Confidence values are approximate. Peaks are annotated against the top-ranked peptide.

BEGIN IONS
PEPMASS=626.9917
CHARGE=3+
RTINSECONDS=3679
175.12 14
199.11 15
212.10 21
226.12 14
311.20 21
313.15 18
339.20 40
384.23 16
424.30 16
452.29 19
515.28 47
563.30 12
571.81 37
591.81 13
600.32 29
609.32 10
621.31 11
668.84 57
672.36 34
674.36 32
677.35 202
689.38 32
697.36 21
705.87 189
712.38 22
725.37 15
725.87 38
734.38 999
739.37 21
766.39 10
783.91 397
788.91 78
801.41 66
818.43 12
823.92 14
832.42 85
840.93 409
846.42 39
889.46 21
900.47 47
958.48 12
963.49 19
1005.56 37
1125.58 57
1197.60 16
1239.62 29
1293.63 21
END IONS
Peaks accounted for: y1 +R (175.12); y5 (689.38); y6 +E (818.43); y9++ +PQV (571.81); y10++ +G (600.32); y12++ +PG (677.35); y13++ +G (705.87); y14++ +G (734.38); y15++ +V (783.91); y16++ +N (840.93); y17++ +P (889.46); b2 +TP (199.11); b3 +N (313.15); y5-NH3 (672.36); y6-NH3 (801.41); y7-NH3 (900.47); y9-NH3 (1125.58); y9-NH3++ (563.30); y10-NH3++ (591.81); y11-NH3 (1239.62); y12-NH3++ (668.84); y14-H2O++ (725.37); y14-NH3++ (725.87); y16-NH3++ (832.42); precursor-NH3+++ (621.31); PN internal (212.10); PQ internal (226.12)
Call: TPNVGGPGGPQVEWTARR, confident, 99%
Elemental formula: C81H127N27O25 | Monoisotopic mass: 1877.9496 Da | Precursor error: +1.9 ppm | Matched intensity: 85% | From protein: Myosin-14 (Myh14, Q6URW6) | Position in protein: 33-50 | Organism: Mus musculus | Measured neutral mass: 1877.953 Da

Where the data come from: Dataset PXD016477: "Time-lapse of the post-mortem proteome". This one is from Mus musculus. This study follows the proteome of the mouse mandible (dentary) through post-mortem time to see which cellular pathways persist or change after death. Dentaries from adult male mice kept at 21 °C after death were collected at 1, 3, 6, 24, 96, 168 and 720 h post-mortem, with three or four dentaries per time point, and compared by label-free spectral counting. Conditions of this sample: strain: CBB6F1; material: mandible (dentary); genotype: wild type; treatment: post-mortem at 21 °C; time: 24 h post-mortem. Protein cleavage by trypsin. Acquired on Q Exactive.